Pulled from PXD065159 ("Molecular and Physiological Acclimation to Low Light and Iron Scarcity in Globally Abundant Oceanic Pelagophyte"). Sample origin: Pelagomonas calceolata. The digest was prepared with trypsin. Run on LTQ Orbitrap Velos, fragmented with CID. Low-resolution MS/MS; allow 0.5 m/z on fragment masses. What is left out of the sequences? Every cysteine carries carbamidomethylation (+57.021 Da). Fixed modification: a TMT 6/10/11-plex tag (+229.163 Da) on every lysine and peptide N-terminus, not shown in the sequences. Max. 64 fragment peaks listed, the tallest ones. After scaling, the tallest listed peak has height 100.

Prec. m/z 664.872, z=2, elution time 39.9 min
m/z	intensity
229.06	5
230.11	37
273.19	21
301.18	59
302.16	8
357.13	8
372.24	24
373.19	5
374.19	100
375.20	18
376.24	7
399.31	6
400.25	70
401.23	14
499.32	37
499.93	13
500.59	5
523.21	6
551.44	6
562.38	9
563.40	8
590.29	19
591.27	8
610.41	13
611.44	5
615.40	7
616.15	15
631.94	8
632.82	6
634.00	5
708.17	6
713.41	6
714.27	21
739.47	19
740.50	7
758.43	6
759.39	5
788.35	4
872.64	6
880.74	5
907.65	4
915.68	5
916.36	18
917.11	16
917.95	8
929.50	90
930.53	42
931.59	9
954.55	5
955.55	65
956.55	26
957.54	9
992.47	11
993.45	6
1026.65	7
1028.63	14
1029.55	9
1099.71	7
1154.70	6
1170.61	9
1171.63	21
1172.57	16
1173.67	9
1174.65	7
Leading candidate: AVPIETDAGAR (0.99)
Molecular formula: C54[13C]4H98N15[15N]O19; Calculated monoisotopic mass: 1327.7299 Da; Matched intensity: 61%; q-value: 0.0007; Organism: Pelagomonas calceolata; Observed mass: 1327.729 Da
What each peak is: y2-17 229.06, a1 273.19, b1 301.18, y4-17 357.13, a2 372.24, y4 374.19, y4 13C 375.20, b2 400.25, b2 13C 401.23, y6 590.29, y6 13C 591.27, b4 610.41, b4 13C 611.44, b5 739.47, b5 13C 740.50, y9 929.50, y9 13C 930.53, b7 955.55, b7 13C 956.55, b8 1026.65, y10 1028.63, y10 13C 1029.55, b10 1154.70